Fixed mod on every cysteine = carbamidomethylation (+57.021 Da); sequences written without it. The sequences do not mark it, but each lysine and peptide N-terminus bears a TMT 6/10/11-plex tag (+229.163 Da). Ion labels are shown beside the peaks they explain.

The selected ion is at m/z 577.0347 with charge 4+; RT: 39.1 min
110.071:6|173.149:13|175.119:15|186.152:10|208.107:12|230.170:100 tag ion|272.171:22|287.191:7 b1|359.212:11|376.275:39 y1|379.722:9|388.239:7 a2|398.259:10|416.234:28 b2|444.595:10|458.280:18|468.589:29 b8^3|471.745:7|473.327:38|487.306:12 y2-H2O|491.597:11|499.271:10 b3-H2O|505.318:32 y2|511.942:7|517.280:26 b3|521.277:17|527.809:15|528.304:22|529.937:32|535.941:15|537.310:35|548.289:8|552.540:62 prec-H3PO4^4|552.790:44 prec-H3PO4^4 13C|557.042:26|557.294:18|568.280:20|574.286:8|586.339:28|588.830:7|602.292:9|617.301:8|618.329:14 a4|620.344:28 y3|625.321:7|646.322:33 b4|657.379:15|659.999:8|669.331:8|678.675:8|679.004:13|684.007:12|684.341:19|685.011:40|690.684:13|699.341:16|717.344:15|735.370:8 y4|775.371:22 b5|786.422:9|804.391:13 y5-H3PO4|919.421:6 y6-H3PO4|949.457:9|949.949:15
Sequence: GETEERKDS[Phospho]DDEK (0.99)
Molecular formula: C83[13C]12H157N21[15N]3O39P | Theoretical neutral mass: 2304.1091 Da | Intensity explained: 44% | Bonds covered: 10 of 12 | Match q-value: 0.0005 | Protein match: GTPase-activating protein and VPS9 domain-containing protein 1 (GAPVD1, Q14C86) | Neutral mass: 2304.110 Da

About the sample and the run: The specimen is from Homo sapiens. Experimental condition: strain: HuCCT1; material: biliary tract cancer cells; extract: IMAC phosphopeptide enrichment. Proteins were cut into peptides with trypsin. Measured on Q Exactive.